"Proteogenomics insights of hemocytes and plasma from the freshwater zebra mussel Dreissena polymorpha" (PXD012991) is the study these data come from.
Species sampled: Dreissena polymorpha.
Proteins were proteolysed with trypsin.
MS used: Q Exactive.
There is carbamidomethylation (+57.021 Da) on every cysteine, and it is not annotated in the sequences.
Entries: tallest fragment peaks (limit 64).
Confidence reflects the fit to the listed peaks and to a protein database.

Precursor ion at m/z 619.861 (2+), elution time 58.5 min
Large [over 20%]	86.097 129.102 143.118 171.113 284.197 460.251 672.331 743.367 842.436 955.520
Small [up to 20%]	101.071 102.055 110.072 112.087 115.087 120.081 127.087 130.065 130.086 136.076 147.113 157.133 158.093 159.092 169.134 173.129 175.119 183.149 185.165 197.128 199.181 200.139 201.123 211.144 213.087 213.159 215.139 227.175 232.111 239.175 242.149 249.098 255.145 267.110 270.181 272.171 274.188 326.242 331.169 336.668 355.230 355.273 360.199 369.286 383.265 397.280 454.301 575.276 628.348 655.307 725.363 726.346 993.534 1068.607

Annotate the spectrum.
175.119 -> y1; 272.171 -> y2; 460.251 -> y4; 575.276 -> y5; 672.331 -> y6; 336.668 -> y6(2+); 743.367 -> y7; 842.436 -> y8; 955.520 -> y9; 1068.607 -> y10; 171.113 -> b2; 284.197 -> b3; 397.280 -> b4; 158.093 -> y1-NH3; 255.145 -> y2-NH3; 655.307 -> y6-NH3; 725.363 -> y7-H2O; 726.346 -> y7-NH3; 143.118 -> a2; 369.286 -> a4; 185.165 -> internal LV-CO; 199.181 -> internal II-CO; 213.087 -> internal PD; 213.159 -> internal LV; 227.175 -> internal II; 326.242 -> internal ILV; 86.097 -> imm(L/I); 112.087 -> imm(R-NH3)

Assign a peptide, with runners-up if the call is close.
GIILVAPDTSPR (confidence 0.99)

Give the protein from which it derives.
S-formylglutathione hydrolase (DPMN_143380, A0A9D4JJM2), residues 105 to 116.